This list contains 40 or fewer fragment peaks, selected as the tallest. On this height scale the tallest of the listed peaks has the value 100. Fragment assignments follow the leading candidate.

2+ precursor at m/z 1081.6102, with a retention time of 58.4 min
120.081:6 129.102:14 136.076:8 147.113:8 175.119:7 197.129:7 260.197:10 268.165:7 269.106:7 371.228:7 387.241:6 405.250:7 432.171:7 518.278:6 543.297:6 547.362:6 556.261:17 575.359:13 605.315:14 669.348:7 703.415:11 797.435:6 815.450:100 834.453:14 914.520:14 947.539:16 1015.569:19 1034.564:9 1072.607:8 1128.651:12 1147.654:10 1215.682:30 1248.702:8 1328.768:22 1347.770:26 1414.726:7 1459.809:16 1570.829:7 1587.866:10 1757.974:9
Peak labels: y1-H2O at 129.102 | Imm-Y at 136.076 | y1 at 147.113 | internal VP at 197.129 | y2 at 260.197 | y3-H2O at 371.228 | b3-H2O at 387.241 | b3 at 405.250 | y4 at 518.278 | a5 at 547.362 | internal PLSEE at 556.261 | b5 at 575.359 | y5 at 605.315 | internal PLSEEL at 669.348 | b6 at 703.415 | y7-H2O at 797.435 | y7 at 815.450 | b7 at 834.453 | y8 at 914.520 | b8 at 947.539 | y9 at 1015.569 | b9 at 1034.564 | prec-H2O++ at 1072.607 | y10 at 1128.651 | b10 at 1147.654 | y11 at 1215.682 | b11 at 1248.702 | y12 at 1328.768 | b12 at 1347.770 | y13 at 1459.809 | y14-NH3 at 1570.829 | y14 at 1587.866 | y16 at 1757.974
Interpretation: KYLGLQMLSLTVPLSEELK
Reliability: 99%
Elemental formula: C99H168N22O29S
Calculated monoisotopic mass: 2161.2068 Da
Mass error: -0.5 ppm
Share of listed intensity explained: 91%
Bonds covered: 13 of 18

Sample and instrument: Sample origin: Homo sapiens. Proteins were digested with trypsin. The data were collected using HCD fragmentation.